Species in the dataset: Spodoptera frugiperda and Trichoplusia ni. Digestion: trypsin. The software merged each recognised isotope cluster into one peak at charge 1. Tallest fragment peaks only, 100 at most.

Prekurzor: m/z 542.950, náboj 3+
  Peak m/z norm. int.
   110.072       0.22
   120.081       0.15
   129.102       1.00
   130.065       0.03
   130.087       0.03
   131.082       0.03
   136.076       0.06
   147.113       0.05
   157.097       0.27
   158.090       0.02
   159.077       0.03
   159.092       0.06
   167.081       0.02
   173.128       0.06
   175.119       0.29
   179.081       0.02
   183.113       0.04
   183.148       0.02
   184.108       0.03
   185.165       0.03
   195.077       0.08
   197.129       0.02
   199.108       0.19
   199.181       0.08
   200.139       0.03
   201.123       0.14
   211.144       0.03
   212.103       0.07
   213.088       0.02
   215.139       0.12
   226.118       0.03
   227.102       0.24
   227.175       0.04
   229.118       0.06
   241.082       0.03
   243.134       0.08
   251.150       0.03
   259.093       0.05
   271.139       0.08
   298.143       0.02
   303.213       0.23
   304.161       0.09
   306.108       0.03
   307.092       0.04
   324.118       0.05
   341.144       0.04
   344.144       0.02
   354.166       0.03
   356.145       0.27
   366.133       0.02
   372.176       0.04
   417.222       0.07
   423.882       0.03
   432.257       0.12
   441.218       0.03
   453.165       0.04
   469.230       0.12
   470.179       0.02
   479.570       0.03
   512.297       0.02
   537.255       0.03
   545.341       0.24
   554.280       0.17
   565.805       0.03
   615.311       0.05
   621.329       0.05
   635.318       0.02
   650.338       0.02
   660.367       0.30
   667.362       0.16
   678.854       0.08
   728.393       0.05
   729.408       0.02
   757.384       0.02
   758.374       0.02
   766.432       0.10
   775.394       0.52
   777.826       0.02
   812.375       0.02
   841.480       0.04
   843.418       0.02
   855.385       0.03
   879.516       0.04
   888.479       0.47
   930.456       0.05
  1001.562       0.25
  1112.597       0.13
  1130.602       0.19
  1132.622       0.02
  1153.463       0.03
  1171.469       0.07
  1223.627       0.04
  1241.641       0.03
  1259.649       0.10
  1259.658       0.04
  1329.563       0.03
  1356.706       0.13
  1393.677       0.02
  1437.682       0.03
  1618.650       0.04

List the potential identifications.
#1 GVNPEELIDDIEKR: secure

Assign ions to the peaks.
129.102  a2
157.097  b2
158.090  y1-NH3
175.119  y1
184.108  internal-NP-CO
199.108  internal-PE-CO
199.181  internal-LI-CO
201.123  internal-ID-CO
212.103  internal-NP
215.139  internal-EL-CO
227.102  internal-PE
227.175  internal-LI
229.118  internal-ID
241.082  internal-EE-H2O
243.134  internal-EL
259.093  internal-EE
271.139  b3
303.213  y2
341.144  internal-NPE
344.144  internal-IDD
354.166  internal-EEL-H2O
356.145  internal-PEE
372.176  internal-EEL
432.257  y3
469.230  internal-PEEL
545.341  y4
565.805  y9 2+
660.367  y5
678.854  y11 2+
757.384  y6-H2O
758.374  y6-NH3
775.394  y6
888.479  y7
1001.562  y8
1112.597  y9-H2O
1130.602  y9
1241.641  y10-H2O
1259.649  y10
1356.706  y11